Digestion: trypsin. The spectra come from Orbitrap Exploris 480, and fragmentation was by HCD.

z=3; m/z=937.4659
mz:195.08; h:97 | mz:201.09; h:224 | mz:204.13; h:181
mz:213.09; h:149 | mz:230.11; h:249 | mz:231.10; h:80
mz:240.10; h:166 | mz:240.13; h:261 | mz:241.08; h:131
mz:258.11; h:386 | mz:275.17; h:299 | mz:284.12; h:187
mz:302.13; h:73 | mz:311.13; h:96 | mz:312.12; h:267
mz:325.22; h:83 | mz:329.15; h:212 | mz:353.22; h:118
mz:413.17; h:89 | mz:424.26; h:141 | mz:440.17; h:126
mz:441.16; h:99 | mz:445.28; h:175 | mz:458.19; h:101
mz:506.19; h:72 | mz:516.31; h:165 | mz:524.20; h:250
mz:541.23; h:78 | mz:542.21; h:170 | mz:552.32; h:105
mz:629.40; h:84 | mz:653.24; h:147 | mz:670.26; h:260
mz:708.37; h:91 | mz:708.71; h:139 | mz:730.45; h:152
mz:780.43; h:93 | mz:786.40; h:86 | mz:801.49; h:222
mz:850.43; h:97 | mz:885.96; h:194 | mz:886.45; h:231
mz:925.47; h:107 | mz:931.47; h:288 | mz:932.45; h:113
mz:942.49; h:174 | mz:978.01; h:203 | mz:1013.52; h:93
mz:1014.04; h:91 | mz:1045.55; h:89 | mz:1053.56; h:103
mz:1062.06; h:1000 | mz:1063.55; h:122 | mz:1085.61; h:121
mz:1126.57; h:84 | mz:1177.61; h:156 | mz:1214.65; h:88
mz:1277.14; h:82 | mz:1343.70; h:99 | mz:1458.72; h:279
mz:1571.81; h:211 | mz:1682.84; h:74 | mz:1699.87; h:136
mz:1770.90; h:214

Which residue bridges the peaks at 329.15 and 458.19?
The residue matching the gap of 129.04 is glutamate (E), residue mass 129.04.

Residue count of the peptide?
Length: 27 residues.

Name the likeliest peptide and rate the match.
QEAETEPAALAQLDEEFHATLAGIAGK
Confidence in the match: high, 99%

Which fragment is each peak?
- y21^2, 1062.06
- b2, 258.11
- y3, 275.17
- parent-18^3, 931.47
- y14, 1458.72
- b3-17, 312.12
- int. PAA, 240.13
- b6-18, 670.26
- a2, 230.11
- y17^2 13C, 886.45
- int. EA, 201.09
- y9, 801.49
- y17, 1770.90
- b3, 329.15
- y15, 1571.81
- y19^2, 978.01
- y17^2, 885.96
- int. AET-18, 284.12
- y2, 204.13
- y5, 445.28
- y18^2, 942.49
- b5-17, 542.21
- b2-18, 240.10
- y6, 516.31
- y8, 730.45
- int. ET-18, 213.09
- int. PAALA, 424.26
- y16, 1699.87
- b2-17, 241.08
- b4-18, 440.17
- y11, 1085.61
- int. PAAL, 353.22
- int. PAALAQ, 552.32
- y21-17^2, 1053.56
- b4, 458.19
- b4-17, 441.16
- y13, 1343.70
- y16^2, 850.43
- b3-18, 311.13
- y20^2, 1013.52
- y12, 1214.65
- y15^2, 786.40
- y22^2, 1126.57
- y7, 629.40
- y25^2, 1277.14
- int. ET, 231.10
- b5-18, 541.23
- y16-17, 1682.84
- int. AET, 302.13

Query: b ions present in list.
b2, b3 and b4.

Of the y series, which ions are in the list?
y2, y3, y5, y6, y7, y8, y9, y11, y12, y13, y14, y15, y16, y17, y18, y19, y20, y21, y22 and y25.

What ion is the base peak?
The peak at m/z 1062.06 is y21^2: the last 21 residues (PAALAQLDEEFHATLAGIAGK), charge 2+.